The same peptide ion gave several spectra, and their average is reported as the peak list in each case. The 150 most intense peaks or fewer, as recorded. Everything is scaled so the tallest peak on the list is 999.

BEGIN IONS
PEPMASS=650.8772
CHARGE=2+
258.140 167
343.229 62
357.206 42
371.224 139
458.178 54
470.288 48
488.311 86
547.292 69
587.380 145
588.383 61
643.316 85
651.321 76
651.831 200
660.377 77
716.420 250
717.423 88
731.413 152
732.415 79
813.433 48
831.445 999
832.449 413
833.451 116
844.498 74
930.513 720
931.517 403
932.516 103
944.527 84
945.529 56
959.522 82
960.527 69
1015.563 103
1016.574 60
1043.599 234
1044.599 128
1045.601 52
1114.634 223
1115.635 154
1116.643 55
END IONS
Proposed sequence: SVALVDEVTVIR (confident)
PTMs: none
Chemical formula: C57H101N15O19
Matched intensity: 78%
Peak annotations: b3 (258.14), a4 (343.23), b4 (371.22), b5 (470.29), y4 (488.31), y5 (587.38), y5 13C (588.38), y6 (716.42), y6 13C (717.42), b8 (813.43), y7 (831.45), y7 13C (832.45), y7 13C2 (833.45), y8 (930.51), y8 13C (931.52), y8 13C2 (932.52), y9 (1043.60), y9 13C (1044.60), y9 13C2 (1045.60), y10 (1114.63), y10 13C (1115.64), y10 13C2 (1116.64)

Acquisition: The sample was obtained from Zea mays. Tandem mass spectra were obtained by CID.